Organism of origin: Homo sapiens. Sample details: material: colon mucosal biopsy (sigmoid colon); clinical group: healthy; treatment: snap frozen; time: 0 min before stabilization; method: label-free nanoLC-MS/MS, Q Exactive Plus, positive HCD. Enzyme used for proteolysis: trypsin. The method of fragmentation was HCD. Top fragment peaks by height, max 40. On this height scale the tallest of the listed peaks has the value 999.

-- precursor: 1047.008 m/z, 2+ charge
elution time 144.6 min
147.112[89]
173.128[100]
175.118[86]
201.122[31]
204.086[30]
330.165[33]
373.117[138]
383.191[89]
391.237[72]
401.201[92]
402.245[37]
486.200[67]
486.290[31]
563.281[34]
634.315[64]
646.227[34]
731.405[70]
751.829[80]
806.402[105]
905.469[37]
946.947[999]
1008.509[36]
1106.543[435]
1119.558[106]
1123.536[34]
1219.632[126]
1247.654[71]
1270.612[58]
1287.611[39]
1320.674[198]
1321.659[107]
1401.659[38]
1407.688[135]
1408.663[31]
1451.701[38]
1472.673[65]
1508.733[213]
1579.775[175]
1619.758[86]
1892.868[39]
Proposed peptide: SLPC[Carbamidomethyl]DIC[Carbamidomethyl]KDVVTAAGDMLK, 99%
Mods: carbamidomethylation on C4 and carbamidomethylation on C7
Formula: C87H149N23O30S3
Monoisotopic mass: 2092.0003 Da
Explained intensity: 50%
Cleavages seen: 10 of 18
Organism: Homo sapiens
Precursor neutral mass: 2092.001 Da
Order taken from the database: S1-L2, P3-I6, D9-V10, T12-A13, G15-D16, M17-L18
Fragment assignments: y1+ 147.112 | y3+ 391.237 | y5+ 563.281 | y6+ 634.315 | y8+ 806.402 | y9+ 905.469 | y11+ 1119.558 | y12+ 1247.654 | y13+ 1407.688 | y17+ 1892.868 | y17++ 946.947 | b2+ 201.122 | b11+ 1287.611 | a2+ 173.128 | PC[Carbamidomethyl]D internal 373.117 | LPC[Carbamidomethyl]D internal 486.200 | PC[Carbamidomethyl]DIC[Carbamidomethyl] internal 646.227